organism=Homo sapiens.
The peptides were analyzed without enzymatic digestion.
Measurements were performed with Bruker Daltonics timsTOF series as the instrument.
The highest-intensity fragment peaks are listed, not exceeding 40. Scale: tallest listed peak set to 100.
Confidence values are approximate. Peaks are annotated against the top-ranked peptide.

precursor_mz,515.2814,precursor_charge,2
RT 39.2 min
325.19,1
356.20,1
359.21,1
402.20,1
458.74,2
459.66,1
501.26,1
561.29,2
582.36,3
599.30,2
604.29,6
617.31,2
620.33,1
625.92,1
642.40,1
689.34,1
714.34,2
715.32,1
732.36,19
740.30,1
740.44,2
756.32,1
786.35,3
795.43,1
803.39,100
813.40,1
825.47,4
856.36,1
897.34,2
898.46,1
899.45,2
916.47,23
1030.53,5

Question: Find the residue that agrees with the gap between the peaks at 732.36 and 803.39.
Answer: The two peaks differ by 71.03; this matches alanine (A), residue mass 71.04.

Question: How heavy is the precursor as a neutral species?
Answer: That works out to 1028.548 Da: (m/z − 1.00728) × 2.

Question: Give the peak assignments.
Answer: y4 at 604.29; y5 +Q at 732.36; y6 +A at 803.39; y6^2 at 402.20; y7 +L at 916.47; y7^2 at 458.74; b5 at 582.36; b7 +WG at 825.47; y5-NH3 at 715.32; y6-NH3 at 786.35; y7-NH3 at 899.45; AQR internal at 356.20

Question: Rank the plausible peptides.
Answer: LLAQRWGW (prob. 99%)

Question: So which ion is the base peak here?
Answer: The peak at m/z 803.39 is the ion y6, which here means the last 6 residues (AQRWGW), charge 1+.

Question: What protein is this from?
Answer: Dol-P-Man:Man(5)GlcNAc(2)-PP-Dol alpha-1,3-mannosyltransferase (ALG3, Q92685), residues 189 to 196.